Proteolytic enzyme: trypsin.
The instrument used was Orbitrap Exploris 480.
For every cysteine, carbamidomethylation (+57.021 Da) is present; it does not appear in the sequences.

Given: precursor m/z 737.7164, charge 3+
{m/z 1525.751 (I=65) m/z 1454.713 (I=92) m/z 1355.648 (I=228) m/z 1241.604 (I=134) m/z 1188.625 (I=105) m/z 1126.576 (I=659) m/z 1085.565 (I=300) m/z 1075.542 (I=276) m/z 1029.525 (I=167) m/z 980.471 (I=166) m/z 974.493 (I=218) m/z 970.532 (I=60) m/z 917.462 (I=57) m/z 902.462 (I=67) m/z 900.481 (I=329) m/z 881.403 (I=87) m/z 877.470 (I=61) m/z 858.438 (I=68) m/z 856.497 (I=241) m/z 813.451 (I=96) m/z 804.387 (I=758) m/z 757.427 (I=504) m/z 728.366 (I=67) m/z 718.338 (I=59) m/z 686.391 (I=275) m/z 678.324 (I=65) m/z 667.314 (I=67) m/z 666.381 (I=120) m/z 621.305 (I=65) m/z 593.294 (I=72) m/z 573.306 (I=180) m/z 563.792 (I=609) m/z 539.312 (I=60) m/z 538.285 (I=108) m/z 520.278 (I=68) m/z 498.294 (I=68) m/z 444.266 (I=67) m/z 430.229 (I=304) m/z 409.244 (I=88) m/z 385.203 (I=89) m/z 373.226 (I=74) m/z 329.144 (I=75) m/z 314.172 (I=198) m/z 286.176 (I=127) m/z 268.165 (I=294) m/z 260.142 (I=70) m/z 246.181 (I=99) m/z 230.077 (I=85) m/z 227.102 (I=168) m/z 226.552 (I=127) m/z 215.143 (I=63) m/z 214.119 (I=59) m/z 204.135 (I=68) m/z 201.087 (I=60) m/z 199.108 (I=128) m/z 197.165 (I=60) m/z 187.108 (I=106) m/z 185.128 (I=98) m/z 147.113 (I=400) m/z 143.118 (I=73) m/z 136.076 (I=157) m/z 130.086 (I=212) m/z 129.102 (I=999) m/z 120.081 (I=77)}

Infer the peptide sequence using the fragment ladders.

The precursor sits at m/z 737.7164 with charge 3+, so the neutral mass is 2210.127 Da.

With water plus a proton (19.018) as the starting point, the y ladder from the C-terminus reads:
y1 147.113: +128.095 = K
y2 246.181: +99.068 = V
y3 409.244: +163.063 = Y
y4 538.285: +129.041 = E
y5 666.381: +128.096 = K
y6 813.451: +147.070 = F
y7 900.481: +87.030 = S
y8 1029.525: +129.044 = E
y9 1126.576: +97.051 = P
y10 1241.604: +115.028 = D
y11 1355.648: +114.044 = N
y12 1454.713: +99.065 = V
y13 1525.751: +71.038 = A
Intact peptide (MH+) less the final y ion: 685.38 = a stretch of undetermined residues

b series, N-terminal residue first, counted from a proton (1.007):
b2 260.142: +259.135 = a gap that may be K + M (this step gives no order)
b3 373.226: +113.084 = L/I
b4 444.266: +71.040 = A
b5 573.306: +129.040 = E
b6 686.391: +113.085 = L/I
b7 757.427: +71.036 = A
b8 856.497: +99.070 = V
b9 970.532: +114.035 = N
b10 1085.565: +115.033 = D

These singly charged ions give only part of the sequence: [259.135]LAELAVNDPESFKEYVK. Each L may be isoleucine.

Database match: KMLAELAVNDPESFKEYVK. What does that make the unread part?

KM weighs 259.135, for the gap of 259.135.
Calculated mass 2210.129 Da; observed 2210.127 Da.

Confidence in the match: 99%
Marked peaks: {"immonium F": 120.081, "y1-H2O": 129.102, "y1-NH3": 130.086, "immonium Y": 136.076, "y1": 147.113, "int. LA": 185.128, "int. PE-CO": 199.108, "int. AE": 201.087, "b4-NH3(2+)": 214.119, "int. PE": 227.102, "int. ND": 230.077, "y2": 246.181, "b2": 260.142, "int. LAE": 314.172, "int. VND": 329.144, "b3": 373.226, "y3": 409.244, "b4": 444.266, "y4-H2O": 520.278, "y4": 538.285, "y9(2+)": 563.792, "b5": 573.306, "y10(2+)": 621.305, "y5": 666.381, "y11(2+)": 678.324, "b6": 686.391, "int. PESFKE": 718.338, "b7": 757.427, "y6": 813.451, "b8": 856.497, "y7": 900.481, "b9": 970.532, "y8": 1029.525, "b10": 1085.565, "y9": 1126.576, "y10": 1241.604, "y11": 1355.648, "y12": 1454.713, "y13": 1525.751}